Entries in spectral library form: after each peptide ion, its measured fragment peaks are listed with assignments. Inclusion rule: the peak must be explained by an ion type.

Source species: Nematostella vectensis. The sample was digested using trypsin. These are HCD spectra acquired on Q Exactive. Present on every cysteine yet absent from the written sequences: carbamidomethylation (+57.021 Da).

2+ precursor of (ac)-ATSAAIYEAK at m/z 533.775
74.061 <287> T immonium | 84.045 <84> E-H2O immonium | 84.081 <248> K-NH3 immonium | 86.061 <185> a1 | 86.097 <781> L/I immonium |
102.056 <63> E immonium | 114.055 <69> b1 | 129.102 <579> y1-H2O | 130.086 <124> y1-NH3 | 131.082 <181> SA-CO internal |
136.076 <1000> Y immonium | 141.066 <48> SA-H2O internal | 147.113 <200> y1 | 159.076 <50> SA internal | 161.093 <63> TS-CO internal |
171.076 <85> TS-H2O internal | 189.087 <67> TS internal | 197.092 <130> b2-H2O | 201.124 <64> y2-NH3 | 215.102 <87> b2 |
218.150 <159> y2 | 284.124 <205> b3-H2O | 329.182 <59> y3-H2O | 347.194 <66> y3 | 355.161 <130> b4-H2O |
373.173 <68> b4 | 510.257 <127> y4 | 623.342 <79> y5 | 694.377 <223> y6 | 765.414 <146> y7 |
852.453 <83> y8
P(correct): 99%

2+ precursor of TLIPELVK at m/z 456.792
70.066 <84> P immonium | 72.081 <146> V immonium | 74.061 <72> a1 | 84.045 <36> E-H2O immonium | 84.081 <23> K-NH3 immonium |
86.097 <690> L/I immonium | 102.055 <12> E immonium | 129.102 <32> y1-H2O | 130.086 <21> y1-NH3 | 147.113 <50> y1 |
183.149 <27> IP-CO internal | 187.144 <1000> a2 | 197.128 <157> b2-H2O | 211.144 <21> IP internal | 215.139 <661> b2 |
227.102 <99> PE internal | 243.134 <22> EL internal | 246.181 <41> y2 | 293.184 <46> y5++ | 328.222 <17> b3 |
340.186 <171> IPE internal | 349.726 <10> y6++ | 359.264 <64> y3 | 439.257 <77> PELV internal | 453.268 <27> LIPE internal |
488.303 <24> y4 | 585.361 <420> y5 | 698.446 <177> y6
P(correct): 99%

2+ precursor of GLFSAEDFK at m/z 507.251
84.045 <56> E-H2O immonium | 84.081 <97> K-NH3 immonium | 86.097 <614> L/I immonium | 102.055 <44> E immonium | 120.081 <1000> F immonium |
129.102 <156> y1-H2O | 130.086 <40> y1-NH3 | 143.118 <677> a2 | 147.113 <100> y1 | 159.076 <20> SA internal |
171.113 <185> b2 | 207.113 <91> FS-CO internal | 235.107 <71> FS internal | 294.181 <194> y2 | 316.112 <34> AED internal |
318.181 <26> b3 | 403.145 <31> SAED internal | 409.207 <48> y3 | 422.196 <34> y7++ | 538.250 <44> y4 |
609.287 <125> y5 | 696.320 <240> y6 | 825.376 <19> y7-H2O | 843.388 <131> y7
P(correct): 99%